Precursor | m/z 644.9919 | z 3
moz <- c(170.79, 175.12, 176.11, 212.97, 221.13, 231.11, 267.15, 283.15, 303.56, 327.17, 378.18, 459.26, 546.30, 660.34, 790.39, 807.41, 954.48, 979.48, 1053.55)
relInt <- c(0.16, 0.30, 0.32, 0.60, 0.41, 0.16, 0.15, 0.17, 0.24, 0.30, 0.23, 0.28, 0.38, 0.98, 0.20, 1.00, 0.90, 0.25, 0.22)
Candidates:
1. FTFASPTQVFFNSANVR (fairly confident, 90%)
Modifications: none
Calculated mass: 1931.9530 Da
Error: +0.5 ppm
Share of listed intensity explained: 77%
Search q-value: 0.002
Protein: ATP synthase F(1) complex subunit delta, mitochondrial (ATP5F1D, P05630)
Protein positions: 40-56
Taxon: Bos taurus
Fragment annotation: y1 at 175.12; a2 at 221.13; b2-H2O at 231.11; internal-PTQ at 327.17; b3-H2O at 378.18; y4 at 459.26; y5 at 546.30; y6 at 660.34; y7-NH3 at 790.39; y7 at 807.41; y8 at 954.48; b9 at 979.48; y9 at 1053.55

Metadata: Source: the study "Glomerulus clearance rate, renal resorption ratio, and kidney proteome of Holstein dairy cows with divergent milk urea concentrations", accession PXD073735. Sample: Bos taurus. Sample conditions: strain: German Holstein; material: kidney cortex and medulla; medium: total mixed ration, 15% crude protein. Proteins were cut into peptides with trypsin. The instrument was Q Exactive HF.